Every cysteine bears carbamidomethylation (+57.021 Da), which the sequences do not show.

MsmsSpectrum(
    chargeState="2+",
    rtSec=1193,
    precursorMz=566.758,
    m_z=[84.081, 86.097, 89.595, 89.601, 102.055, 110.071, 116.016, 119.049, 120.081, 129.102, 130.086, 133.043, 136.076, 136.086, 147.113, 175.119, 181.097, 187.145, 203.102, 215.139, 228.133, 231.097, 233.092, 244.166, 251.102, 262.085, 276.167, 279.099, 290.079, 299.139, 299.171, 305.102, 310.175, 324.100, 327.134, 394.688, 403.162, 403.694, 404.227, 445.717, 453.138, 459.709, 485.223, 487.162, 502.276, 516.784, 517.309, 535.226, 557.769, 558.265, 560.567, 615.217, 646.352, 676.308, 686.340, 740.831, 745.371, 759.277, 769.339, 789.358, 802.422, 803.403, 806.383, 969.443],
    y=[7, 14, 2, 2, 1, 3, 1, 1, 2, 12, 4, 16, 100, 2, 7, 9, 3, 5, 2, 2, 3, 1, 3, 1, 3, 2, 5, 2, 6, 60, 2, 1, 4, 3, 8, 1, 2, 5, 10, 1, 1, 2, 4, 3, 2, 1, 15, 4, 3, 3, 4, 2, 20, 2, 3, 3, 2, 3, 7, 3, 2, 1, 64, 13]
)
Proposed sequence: YYCEIQTR
Match confidence: 99%
Close rivals: none in contention
PTMs: only the fixed ones
Chemical formula: C49H73N13O16S
Share of listed intensity explained: 74%
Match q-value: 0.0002
Taxon: Psylliodes chrysocephalus
Observed mass: 1131.501 Da
Peaks accounted for:
ion	m/z
L/I immonium	86.097
E immonium	102.055
C(cam) immonium	133.043
Y immonium	136.076
y(1)	175.119
int. CE-28	262.085
y(2)	276.167
int. CE	290.079
a(2)	299.139
int. YC	324.100
b(2)	327.134
y(6)-18^2+	394.688
int. CEI	403.162
y(6)^2+	403.694
y(3)	404.227
y(7)^2+	485.223
b(3)	487.162
y(4)	517.309
y(5)	646.352
y(6)-17	789.358
y(6)	806.383
y(7)	969.443

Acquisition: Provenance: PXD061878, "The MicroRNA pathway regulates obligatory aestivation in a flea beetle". This sample is of Psylliodes chrysocephalus origin. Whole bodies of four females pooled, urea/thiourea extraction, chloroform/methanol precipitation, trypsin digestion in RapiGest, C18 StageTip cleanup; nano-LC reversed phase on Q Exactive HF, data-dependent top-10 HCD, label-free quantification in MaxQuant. Experimental condition: material: whole body, adult females (pool of 4). Protease: trypsin. The spectra were recorded with HCD fragmentation.